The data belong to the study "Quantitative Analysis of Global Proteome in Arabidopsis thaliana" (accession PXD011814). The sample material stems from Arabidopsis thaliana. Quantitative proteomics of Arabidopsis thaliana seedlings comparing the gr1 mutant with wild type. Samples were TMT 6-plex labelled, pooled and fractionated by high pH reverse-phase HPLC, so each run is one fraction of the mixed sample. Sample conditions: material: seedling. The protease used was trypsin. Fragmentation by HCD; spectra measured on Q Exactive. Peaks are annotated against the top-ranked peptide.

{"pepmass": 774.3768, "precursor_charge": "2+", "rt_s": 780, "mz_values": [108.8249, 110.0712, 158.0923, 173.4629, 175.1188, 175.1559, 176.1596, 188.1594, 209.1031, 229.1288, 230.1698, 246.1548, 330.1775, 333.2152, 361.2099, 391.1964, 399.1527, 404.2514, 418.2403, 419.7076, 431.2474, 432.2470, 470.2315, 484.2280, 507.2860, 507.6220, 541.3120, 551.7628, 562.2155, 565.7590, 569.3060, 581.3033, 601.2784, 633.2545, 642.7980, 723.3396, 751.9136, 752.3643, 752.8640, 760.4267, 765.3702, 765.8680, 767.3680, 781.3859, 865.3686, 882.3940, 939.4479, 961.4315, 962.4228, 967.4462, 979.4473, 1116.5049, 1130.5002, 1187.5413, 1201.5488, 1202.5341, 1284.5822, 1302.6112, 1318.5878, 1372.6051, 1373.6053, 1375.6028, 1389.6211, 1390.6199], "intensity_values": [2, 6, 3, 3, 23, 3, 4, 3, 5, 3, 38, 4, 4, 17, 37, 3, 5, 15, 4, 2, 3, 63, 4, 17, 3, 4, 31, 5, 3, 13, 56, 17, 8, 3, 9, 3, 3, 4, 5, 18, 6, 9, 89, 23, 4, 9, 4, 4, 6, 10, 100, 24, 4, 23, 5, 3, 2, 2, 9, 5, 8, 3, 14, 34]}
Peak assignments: 110.0712 H immonium, 158.0923 y1-NH3, 175.1188 y1, 209.1031 int. AH, 229.1288 y2-NH3, 230.1698 intact tag, 246.1548 y2, 330.1775 y3-NH3, 333.2152 a1, 361.2099 b1, 399.1527 int. PDGE, 404.2514 a2, 418.2403 y4, 419.7076 b6 2+, 432.2470 b2, 484.2280 b7 2+, 541.3120 a3, 562.2155 int. PDGEY, 565.7590 b8 2+, 569.3060 b3, 581.3033 y5, 601.2784 b9 2+, 633.2545 int. PDGEYA, 642.7980 b10-H2O 2+, 765.3702 parent-H2O 2+, 765.8680 parent-NH3 2+, 767.3680 y7, 781.3859 b5, 865.3686 y8-NH3, 882.3940 y8, 939.4479 a7, 961.4315 y9-H2O, 962.4228 y9-NH3, 967.4462 b7, 979.4473 y9, 1116.5049 y10, 1187.5413 y11, 1201.5488 b9, 1284.5822 b10-H2O
Candidate: (tmt)-MAHPDGEYATAR, 0.99
Calculated monoisotopic mass: 1546.7401 Da; Precursor error: -0.7 ppm; Intensity explained: 83%; Backbone bonds with an ion: 11 of 11; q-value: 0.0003; Residues whose order the peaks leave open: none